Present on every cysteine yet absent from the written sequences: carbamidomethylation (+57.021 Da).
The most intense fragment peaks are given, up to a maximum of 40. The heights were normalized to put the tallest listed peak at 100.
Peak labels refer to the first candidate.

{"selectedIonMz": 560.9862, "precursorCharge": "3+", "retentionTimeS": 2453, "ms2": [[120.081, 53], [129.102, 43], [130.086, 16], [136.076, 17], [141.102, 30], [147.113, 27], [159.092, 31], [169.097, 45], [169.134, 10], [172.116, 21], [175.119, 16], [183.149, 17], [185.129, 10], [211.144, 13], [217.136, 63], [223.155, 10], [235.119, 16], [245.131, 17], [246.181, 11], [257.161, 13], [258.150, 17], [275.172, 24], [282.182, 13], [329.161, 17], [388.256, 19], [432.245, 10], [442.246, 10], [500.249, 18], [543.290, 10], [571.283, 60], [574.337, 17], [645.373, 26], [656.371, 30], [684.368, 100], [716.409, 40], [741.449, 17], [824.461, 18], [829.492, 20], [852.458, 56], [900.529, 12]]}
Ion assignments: 684.368 = b6, 571.283 = b5, 852.458 = b8, 169.097 = internal PA, 129.102 = y1-H2O, 716.409 = y6, 159.092 = immonium W, 141.102 = internal PA-CO, 656.371 = a6, 147.113 = y1, 645.373 = y5, 275.172 = y2, 829.492 = y7, 388.256 = y3, 824.461 = a8, 500.249 = b4, 574.337 = y4, 183.149 = internal LP-CO, 329.161 = internal AAW, 130.086 = y1-NH3, 282.182 = internal ALP, 257.161 = y2-H2O, 211.144 = internal LP, 900.529 = y8, 185.129 = internal AL, 442.246 = internal IAAW, 543.290 = a5
Possible peptides: {"DRVEALPAIAAWIQK": 0.99}
Mods: none
Calculated mass: 1679.9359 Da
Source protein: Hematopoietic prostaglandin D synthase (HPGDS, O73888)
Organism: Gallus gallus
Precursor neutral mass: 1679.937 Da
Order not shown by the fragments: D1-E4

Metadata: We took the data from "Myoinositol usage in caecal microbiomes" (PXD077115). Sample origin: Gallus gallus. The study asks how gut bacteria of laying hens use myo-inositol, using anaerobic enrichment cultures from ileal and caecal digesta of three hens grown in minimal medium without myo-inositol, with unlabelled myo-inositol or with 13C-labelled myo-inositol. Cultures were sampled over a 36 h time course for metaproteomics with protein stable-isotope probing and 13C-NMR metabolomics. The sample was digested using trypsin. Instrument: Q Exactive HF; fragmentation: HCD.